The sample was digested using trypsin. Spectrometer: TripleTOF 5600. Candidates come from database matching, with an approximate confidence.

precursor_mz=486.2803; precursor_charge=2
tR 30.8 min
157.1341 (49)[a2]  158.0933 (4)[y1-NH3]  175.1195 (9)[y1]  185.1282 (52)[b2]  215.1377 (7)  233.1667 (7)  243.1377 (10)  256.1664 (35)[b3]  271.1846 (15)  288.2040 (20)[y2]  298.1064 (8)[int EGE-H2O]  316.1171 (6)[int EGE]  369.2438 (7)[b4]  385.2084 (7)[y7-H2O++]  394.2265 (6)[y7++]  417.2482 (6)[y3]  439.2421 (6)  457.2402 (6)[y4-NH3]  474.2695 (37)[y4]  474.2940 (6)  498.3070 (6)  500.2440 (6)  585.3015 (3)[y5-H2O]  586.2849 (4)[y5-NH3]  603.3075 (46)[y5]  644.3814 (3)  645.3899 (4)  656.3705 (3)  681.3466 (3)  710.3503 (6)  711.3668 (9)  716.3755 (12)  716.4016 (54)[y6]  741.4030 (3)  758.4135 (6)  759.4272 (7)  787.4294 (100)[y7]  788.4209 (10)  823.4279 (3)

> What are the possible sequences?
ALALEGELR (almost certain)

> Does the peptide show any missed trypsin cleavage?
The peptide contains none.

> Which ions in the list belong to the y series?
y1, y2, y3, y4, y5, y6 and y7.